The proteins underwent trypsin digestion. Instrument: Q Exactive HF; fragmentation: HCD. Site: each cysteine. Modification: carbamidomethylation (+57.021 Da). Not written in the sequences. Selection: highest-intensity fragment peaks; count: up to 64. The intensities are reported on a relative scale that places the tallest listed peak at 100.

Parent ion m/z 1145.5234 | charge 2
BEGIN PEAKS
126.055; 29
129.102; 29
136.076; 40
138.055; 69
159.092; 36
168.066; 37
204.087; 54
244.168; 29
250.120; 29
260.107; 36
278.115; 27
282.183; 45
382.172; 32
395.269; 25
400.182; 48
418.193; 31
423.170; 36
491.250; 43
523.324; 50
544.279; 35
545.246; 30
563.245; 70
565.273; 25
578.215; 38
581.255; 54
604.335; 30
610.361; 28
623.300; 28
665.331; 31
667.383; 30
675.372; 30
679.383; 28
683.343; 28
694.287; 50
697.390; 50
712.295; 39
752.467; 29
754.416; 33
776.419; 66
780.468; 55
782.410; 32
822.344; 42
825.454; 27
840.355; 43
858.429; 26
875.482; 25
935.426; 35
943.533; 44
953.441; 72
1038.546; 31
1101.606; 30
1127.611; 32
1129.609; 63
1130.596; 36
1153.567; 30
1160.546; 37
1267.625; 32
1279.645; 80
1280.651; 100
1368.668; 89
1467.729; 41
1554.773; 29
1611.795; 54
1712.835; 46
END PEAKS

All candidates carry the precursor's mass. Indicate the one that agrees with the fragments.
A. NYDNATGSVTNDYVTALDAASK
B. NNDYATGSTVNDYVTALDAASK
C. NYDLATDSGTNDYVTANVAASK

Best fit: A
Counting the matched b and y ions gives 15 for A, 13 for B and 1 for C.

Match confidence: 99%
Identified fragments: 129.102 y1-H2O | 136.076 Y immonium | 250.120 a2 | 260.107 b2-H2O | 278.115 b2 | 491.250 y5 | 578.215 b5 | 604.335 y6 | 675.372 y7 | 776.419 y8 | 875.482 y9 | 1038.546 y10 | 1153.567 y11 | 1267.625 y12 | 1368.668 y13 | 1467.729 y14 | 1554.773 y15 | 1611.795 y16 | 1712.835 y17